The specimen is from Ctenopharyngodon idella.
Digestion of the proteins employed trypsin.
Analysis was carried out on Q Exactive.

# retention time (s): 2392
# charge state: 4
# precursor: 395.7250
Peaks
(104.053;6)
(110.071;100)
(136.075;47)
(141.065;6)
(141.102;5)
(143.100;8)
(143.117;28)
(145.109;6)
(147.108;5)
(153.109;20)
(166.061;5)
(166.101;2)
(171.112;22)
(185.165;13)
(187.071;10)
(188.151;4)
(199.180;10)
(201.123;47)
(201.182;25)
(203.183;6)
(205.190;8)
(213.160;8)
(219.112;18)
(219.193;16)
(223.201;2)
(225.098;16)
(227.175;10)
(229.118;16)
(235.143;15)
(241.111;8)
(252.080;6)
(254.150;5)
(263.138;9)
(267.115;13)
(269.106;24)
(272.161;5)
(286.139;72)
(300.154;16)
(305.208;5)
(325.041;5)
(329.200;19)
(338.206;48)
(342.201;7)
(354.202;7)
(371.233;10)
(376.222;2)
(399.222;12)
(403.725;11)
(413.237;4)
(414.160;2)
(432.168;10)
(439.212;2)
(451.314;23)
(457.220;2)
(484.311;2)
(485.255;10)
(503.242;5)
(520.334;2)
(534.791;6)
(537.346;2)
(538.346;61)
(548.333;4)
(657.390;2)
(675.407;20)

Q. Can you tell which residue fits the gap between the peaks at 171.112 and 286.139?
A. Spacing 115.027 -> aspartate (D), residue mass 115.027.

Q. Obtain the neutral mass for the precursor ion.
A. 1578.871 Da. Working: subtract the proton mass 1.00728 from the m/z, then multiply by 4.

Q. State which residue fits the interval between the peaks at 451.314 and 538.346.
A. It works out to 87.032, which fits serine (S) (residue mass 87.032).

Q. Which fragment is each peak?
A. y1 +K[iTRAQ8plex] = 451.31 | y2 +S = 538.35 | y3 +H = 675.41 | y3 2+ = 338.21 | y4 2+ +M = 403.73 | y5 2+ +Y = 485.26 | y6 2+ +V = 534.79 | b2 +VA = 171.11 | b3 +D = 286.14 | b4 +L = 399.22 | y2-H2O = 520.33 | y3-H2O = 657.39 | y3-H2O 2+ = 329.20 | a2 = 143.12 | int. LV-CO = 185.17 | int. AD = 187.07 | int. LL-CO = 199.18 | int. DL-CO = 201.12 | int. LV = 213.16 | int. HS = 225.10 | int. LL = 227.18 | int. DL = 229.12 | int. VY-CO = 235.14 | int. MH-CO = 241.11 | int. VY = 263.14 | int. MH = 269.11 | int. ADL = 300.15 | int. DLL = 342.20 | int. LVY = 376.22 | int. ADLL = 413.24 | int. YMH = 432.17 | imm M = 104.05 | imm H = 110.07 | imm Y = 136.08 | whole tag = 305.21

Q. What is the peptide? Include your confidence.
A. VADLLVYMHSK[iTRAQ8plex] (confidence 0.99)

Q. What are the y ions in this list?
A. y1, y2, y3, y4, y5 and y6.

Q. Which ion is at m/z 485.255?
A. Identity of m/z 485.255: y5 2+ - the last 5 residues (YMHSK), charge 2+.